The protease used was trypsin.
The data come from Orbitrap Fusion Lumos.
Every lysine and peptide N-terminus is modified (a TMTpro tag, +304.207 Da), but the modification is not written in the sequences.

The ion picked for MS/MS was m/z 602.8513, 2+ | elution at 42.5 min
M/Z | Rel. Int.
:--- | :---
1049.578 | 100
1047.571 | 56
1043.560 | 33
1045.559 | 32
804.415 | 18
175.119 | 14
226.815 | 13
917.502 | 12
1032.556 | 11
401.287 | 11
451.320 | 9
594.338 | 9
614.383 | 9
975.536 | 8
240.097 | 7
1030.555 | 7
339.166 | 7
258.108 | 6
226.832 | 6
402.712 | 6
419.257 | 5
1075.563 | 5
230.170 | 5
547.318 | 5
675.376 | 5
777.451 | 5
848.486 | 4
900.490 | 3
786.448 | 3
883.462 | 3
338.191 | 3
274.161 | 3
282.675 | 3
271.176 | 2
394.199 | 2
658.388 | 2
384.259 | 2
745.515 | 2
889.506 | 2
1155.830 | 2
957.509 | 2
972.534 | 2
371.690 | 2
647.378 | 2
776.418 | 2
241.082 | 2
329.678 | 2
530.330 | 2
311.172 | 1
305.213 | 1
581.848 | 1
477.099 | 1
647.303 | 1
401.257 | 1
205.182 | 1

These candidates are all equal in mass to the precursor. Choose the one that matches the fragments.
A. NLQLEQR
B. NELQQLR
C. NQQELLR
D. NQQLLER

Answer: C
The counts of b and y ions that match are 3 for A, 4 for B, 10 for C and 7 for D.

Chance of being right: 99%
Matched peaks:
- y1+, 175.119
- y2-NH3+, 271.176
- intact tag, 305.213
- y3-NH3+, 384.259
- y3+, 401.287
- b1+, 419.257
- y4+, 530.330
- b2+, 547.318
- prec-NH3++, 594.338
- a3+, 647.378
- y5+, 658.388
- b3+, 675.376
- a4+, 776.418
- y6+, 786.448
- b4+, 804.415
- a5+, 889.506
- b5+, 917.502